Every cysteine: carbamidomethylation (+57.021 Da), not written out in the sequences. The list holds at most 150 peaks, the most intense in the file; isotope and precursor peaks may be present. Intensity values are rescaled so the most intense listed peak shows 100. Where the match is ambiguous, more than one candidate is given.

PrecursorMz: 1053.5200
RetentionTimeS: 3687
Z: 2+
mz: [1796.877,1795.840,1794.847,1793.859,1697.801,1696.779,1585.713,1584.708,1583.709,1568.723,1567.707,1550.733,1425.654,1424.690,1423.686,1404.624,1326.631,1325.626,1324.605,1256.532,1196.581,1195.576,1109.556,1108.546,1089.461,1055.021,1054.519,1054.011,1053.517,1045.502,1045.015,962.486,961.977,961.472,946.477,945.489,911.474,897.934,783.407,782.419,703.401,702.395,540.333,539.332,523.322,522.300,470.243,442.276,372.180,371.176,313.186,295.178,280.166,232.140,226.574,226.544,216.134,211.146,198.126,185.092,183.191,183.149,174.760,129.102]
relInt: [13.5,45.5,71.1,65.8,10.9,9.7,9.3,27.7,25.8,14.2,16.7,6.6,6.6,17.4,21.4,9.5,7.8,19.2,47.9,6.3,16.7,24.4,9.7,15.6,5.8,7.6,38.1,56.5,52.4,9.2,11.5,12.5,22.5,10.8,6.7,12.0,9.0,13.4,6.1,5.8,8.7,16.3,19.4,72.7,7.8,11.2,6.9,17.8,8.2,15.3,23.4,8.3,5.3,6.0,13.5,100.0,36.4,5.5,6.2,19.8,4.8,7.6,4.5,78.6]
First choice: PSKPLCVESYNEYPPLGR (prob. 0.99)
Chemical formula: C94H144N24O29S | Precursor mass error: +0.1 ppm | Peptide ends: one end was not made by the enzyme
Peak annotations: 539.332 -> y5, 1793.859 -> y15, 1054.011 -> precursor(2+) 13C, 1053.517 -> precursor(2+), 1324.605 -> y11, 1054.519 -> precursor(2+) 13C2, 216.134 -> internal-SK, 1584.708 -> y13 13C, 1583.709 -> y13, 1195.576 -> y10, 313.186 -> b3, 961.977 -> y16(2+) 13C, 1423.686 -> y12, 185.092 -> b2, 540.333 -> y5 13C, 442.276 -> y4, 1424.690 -> y12 13C, 1196.581 -> y10 13C, 1567.707 -> b13, 702.395 -> y6, 1108.546 -> y9, 371.176 -> internal-PLC, 1568.723 -> b13 13C, 962.486 -> y16(2+) 13C2, 945.489 -> y8, 1045.015 -> precursor-NH3(2+), 522.300 -> y5-NH3, 961.472 -> y16(2+), 1696.779 -> y14, 1109.556 -> y9 13C, 1404.624 -> b12, 1585.713 -> y13 13C2, 911.474 -> b8, 703.401 -> y6 13C, 295.178 -> b3-H2O, 372.180 -> internal-PLC 13C, 523.322 -> b5, 183.149 -> internal-PL-CO, 1055.021 -> precursor(2+) 13C3, 470.243 -> internal-PLCV, 232.140 -> y2, 782.419 -> b7, 211.146 -> internal-PL

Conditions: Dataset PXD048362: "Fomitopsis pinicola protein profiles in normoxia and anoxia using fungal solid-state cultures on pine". Source species: Fomitopsis pinicola. The protease here was trypsin. The instrument in this experiment was Orbitrap Exploris 480.